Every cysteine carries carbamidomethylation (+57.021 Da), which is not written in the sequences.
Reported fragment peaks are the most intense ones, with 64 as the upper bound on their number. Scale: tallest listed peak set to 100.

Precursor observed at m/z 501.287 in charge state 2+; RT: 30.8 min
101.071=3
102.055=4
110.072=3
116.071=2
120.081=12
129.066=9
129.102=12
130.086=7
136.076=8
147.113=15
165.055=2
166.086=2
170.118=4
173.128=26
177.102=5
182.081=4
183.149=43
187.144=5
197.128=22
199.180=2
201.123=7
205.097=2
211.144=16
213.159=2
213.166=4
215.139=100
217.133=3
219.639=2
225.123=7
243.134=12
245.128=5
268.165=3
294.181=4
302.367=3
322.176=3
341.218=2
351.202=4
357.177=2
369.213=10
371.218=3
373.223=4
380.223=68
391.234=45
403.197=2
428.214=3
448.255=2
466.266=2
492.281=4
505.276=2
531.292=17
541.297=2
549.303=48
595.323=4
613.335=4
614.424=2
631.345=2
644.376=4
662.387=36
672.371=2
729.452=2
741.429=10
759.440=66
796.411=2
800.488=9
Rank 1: EIPLGTPFK 0.99
Modifications: none | Molecular formula: C48H76N10O13 | Explained intensity: 79% | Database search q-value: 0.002 | Precursor neutral mass: 1000.559 Da | Termini: one end was not made by the enzyme
What each peak is: a2 = 215.139, y7++ = 380.223, y7 = 759.440, y5 = 549.303, y3 = 391.234, int. IP-CO = 183.149, y6 = 662.387, y5-H2O = 531.292, int. IP = 211.144, y1 = 147.113, b2 = 243.134, y1-H2O = 129.102, imm(F) = 120.081, y7-H2O = 741.429, int. PLGT = 369.213, y1-NH3 = 130.086, b2-H2O = 225.123, int. PF = 245.128, y4 = 492.281, y6-H2O = 644.376, y2 = 294.181, a1 = 102.055, y3-H2O = 373.223, int. PLGTPF = 613.335, int. PF-CO = 217.133, b3-H2O = 322.176, int. PLG = 268.165, y7-H2O++ = 371.218, int. PLGTP = 466.266, int. GTPF = 403.197

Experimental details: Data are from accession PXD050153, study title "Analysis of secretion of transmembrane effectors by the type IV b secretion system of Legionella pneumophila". Sample: Legionella pneumophila. The proteins were cleaved with trypsin. MS/MS on Q Exactive, fragmentation by HCD.